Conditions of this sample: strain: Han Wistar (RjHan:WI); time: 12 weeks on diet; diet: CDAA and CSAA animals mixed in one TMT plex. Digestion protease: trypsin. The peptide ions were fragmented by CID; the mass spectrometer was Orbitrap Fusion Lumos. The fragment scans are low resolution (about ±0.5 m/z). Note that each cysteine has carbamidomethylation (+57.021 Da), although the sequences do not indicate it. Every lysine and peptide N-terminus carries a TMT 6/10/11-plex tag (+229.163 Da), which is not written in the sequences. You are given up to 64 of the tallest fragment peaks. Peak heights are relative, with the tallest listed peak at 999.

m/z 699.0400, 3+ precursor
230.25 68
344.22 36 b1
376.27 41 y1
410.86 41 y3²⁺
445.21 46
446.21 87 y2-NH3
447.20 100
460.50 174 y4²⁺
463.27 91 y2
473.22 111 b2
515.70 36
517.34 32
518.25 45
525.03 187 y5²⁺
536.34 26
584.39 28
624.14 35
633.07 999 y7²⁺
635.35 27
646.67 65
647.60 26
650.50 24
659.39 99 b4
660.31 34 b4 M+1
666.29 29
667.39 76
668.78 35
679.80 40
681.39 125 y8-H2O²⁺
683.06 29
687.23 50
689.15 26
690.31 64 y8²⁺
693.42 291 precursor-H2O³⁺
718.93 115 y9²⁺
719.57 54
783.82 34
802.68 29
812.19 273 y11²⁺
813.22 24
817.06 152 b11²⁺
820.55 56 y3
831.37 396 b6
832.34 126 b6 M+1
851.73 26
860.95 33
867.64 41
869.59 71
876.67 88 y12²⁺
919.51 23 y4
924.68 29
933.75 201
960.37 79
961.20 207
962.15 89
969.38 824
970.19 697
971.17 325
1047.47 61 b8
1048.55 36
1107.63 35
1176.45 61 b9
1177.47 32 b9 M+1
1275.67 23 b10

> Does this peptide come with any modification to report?
No, there is none to report.

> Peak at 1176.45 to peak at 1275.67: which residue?
Gap: 99.22 | Match: valine (V) | Residue mass: 99.07

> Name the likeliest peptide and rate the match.
  NEGEGDSEEVKSK	almost certain, 99%